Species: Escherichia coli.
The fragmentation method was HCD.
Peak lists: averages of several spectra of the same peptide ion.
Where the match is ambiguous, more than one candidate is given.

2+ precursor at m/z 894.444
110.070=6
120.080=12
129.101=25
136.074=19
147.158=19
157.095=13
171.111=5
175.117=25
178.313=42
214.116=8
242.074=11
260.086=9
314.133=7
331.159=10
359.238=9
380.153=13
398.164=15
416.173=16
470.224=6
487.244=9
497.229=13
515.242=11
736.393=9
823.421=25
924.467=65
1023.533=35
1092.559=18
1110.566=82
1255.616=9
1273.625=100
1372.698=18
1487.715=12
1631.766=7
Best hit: GVGSDVYSVTSFTELAR, probability 99%
Formula: C78H122N20O28 | Matched intensity: 84% | Bonds covered: 12 of 16 | From protein: Pyruvate dehydrogenase E1 component (aceE, P0AFG8) | Position in protein: 751-767 | Organism: Escherichia coli | Order not fixed by the main ion series: G1-V2, F12-E14, L15-A16
Marked peaks:
mz,ion
120.08,imm(F)
129.10,a2
136.07,imm(Y)
157.10,b2
175.12,y1
214.12,b3
242.07,int GSD-H2O
260.09,int GSD
359.24,y3
398.16,b5-H2O
416.17,b5
487.24,a6
497.23,b6-H2O
515.24,b6
736.39,y6
823.42,y7
924.47,y8
1023.53,y9
1092.56,y10-H2O
1110.57,y10
1255.62,y11-H2O
1273.63,y11
1372.70,y12
1487.72,y13
1631.77,y15